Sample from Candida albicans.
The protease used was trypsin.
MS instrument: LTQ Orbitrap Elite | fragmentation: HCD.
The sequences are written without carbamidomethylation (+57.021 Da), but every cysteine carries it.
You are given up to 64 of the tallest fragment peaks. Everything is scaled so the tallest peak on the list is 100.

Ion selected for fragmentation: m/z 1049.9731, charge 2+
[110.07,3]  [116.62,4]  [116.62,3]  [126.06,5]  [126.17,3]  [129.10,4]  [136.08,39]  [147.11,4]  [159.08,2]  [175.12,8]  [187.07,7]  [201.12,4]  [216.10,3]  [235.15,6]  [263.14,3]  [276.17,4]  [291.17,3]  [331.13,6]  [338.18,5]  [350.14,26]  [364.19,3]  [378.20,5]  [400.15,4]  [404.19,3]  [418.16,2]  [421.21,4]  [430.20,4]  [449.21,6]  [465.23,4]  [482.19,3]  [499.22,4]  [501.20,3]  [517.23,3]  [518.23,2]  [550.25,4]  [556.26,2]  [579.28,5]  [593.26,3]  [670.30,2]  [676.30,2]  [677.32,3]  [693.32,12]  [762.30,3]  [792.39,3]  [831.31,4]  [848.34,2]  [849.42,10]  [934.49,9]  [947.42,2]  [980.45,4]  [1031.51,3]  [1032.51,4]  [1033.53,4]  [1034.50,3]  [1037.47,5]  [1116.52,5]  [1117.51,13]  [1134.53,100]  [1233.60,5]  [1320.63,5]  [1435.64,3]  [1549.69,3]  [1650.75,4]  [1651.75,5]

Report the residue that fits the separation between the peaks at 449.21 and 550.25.
The separation is 101.04, consistent with threonine (T) at residue mass 101.05.

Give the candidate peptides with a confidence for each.
GEYVTNDSVPGMGVNNSSGSK [secure]

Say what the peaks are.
[(129.10, "y1-H2O"), (136.08, "immonium Y"), (147.11, "y1"), (159.08, "a2"), (187.07, "b2"), (201.12, "int. VT"), (216.10, "int. TN"), (235.15, "int. YV-CO"), (263.14, "int. YV"), (291.17, "y3"), (331.13, "int. TND"), (350.14, "b3"), (364.19, "int. YVT"), (378.20, "y4"), (418.16, "int. TNDS"), (421.21, "a4"), (430.20, "int. VTND"), (449.21, "b4"), (465.23, "y5"), (550.25, "b5"), (556.26, "int. PGMGVN"), (579.28, "y6"), (693.32, "y7"), (762.30, "b7-NH3"), (792.39, "y8"), (848.34, "b8-H2O"), (849.42, "y9"), (947.42, "b9-H2O"), (980.45, "y10"), (1037.47, "y11"), (1116.52, "y12-H2O"), (1117.51, "y12-NH3"), (1134.53, "y12"), (1233.60, "y13"), (1320.63, "y14"), (1549.69, "y16"), (1650.75, "y17"), (1651.75, "y17 isotope")]

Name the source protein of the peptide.
Rho family GTPase (RAC1, A0A1D8PDV5), residues 186 to 206.